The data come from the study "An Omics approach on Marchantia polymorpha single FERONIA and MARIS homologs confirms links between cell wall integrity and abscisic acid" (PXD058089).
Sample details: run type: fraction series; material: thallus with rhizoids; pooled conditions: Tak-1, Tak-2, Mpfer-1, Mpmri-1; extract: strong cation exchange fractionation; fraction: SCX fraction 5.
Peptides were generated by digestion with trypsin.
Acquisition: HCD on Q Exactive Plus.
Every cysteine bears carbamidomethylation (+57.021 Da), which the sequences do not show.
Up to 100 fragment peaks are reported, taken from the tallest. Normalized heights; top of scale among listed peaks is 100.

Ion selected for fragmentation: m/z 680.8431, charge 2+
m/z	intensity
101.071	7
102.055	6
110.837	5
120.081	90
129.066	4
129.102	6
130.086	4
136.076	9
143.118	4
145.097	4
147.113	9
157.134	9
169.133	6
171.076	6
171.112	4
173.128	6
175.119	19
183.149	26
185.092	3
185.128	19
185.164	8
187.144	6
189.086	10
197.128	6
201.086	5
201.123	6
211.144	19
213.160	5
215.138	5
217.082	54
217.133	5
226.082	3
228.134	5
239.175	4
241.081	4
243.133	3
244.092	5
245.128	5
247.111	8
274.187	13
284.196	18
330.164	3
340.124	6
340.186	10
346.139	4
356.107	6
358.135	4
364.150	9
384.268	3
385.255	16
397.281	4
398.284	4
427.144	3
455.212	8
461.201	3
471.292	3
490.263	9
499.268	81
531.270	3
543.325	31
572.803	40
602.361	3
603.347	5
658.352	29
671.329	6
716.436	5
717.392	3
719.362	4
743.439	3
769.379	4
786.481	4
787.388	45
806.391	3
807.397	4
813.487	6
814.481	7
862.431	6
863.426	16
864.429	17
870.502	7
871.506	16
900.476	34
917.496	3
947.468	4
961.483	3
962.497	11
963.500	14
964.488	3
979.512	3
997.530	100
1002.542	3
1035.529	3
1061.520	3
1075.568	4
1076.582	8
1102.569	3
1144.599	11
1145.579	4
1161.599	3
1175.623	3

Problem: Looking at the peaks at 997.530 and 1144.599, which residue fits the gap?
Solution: The difference is 147.069, which corresponds to phenylalanine (F), residue mass 147.068.

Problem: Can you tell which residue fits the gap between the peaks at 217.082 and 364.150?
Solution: It works out to 147.068, which fits phenylalanine (F) (residue mass 147.068).

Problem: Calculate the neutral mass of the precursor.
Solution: Take the m/z, subtract 1.00728, multiply what remains by 2, and you get 1359.672 Da.

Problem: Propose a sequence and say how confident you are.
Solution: TDFPLEDGTPLR
Chance of being right: 99%

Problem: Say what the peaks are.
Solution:
m/z 175.119: y1
m/z 385.255: y3
m/z 543.325: y5
m/z 658.352: y6
m/z 787.388: y7
m/z 900.476: y8
m/z 997.530: y9
m/z 499.268: y9(2+)
m/z 1144.599: y10
m/z 572.803: y10(2+)
m/z 217.082: b2
m/z 364.150: b3
m/z 461.201: b4
m/z 769.379: y7-H2O
m/z 979.512: y9-H2O
m/z 490.263: y9-H2O(2+)
m/z 346.139: b3-H2O
m/z 189.086: a2
m/z 183.149: int PL-CO
m/z 211.144: int PL
m/z 215.138: int LE-CO
m/z 217.133: int FP-CO
m/z 243.133: int LE
m/z 245.128: int FP
m/z 340.186: int PLE
m/z 455.212: int PLED
m/z 102.055: Imm-E
m/z 120.081: Imm-F

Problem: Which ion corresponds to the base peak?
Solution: What appears at m/z 997.530 is y9, namely the last 9 residues (PLEDGTPLR), charge 1+.

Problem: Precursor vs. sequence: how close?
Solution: We calculate m/z 680.8408, so the error is +3.4 ppm.